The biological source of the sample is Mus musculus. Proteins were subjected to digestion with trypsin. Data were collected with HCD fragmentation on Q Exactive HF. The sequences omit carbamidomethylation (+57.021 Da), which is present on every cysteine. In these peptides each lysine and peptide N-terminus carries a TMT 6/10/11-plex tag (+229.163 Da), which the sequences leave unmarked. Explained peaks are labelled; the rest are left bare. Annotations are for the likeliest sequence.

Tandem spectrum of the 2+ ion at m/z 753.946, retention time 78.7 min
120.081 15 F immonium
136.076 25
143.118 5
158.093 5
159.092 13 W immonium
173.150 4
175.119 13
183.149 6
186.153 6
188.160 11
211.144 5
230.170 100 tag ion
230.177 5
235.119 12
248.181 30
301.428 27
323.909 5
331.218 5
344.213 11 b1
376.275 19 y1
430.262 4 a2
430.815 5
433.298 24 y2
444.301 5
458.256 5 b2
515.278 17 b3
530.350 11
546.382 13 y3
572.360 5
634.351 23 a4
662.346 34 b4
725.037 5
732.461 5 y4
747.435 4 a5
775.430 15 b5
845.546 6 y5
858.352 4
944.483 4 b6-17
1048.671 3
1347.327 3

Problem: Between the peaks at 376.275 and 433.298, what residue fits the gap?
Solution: The observed gap, 57.023, agrees with the residue mass of glycine (G), 57.021.

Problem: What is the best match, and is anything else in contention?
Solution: NNGFIWIGK (secure)

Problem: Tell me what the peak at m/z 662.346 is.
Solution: The ion b4 accounts for m/z 662.346: the first 4 residues (NNGF), charge 1+.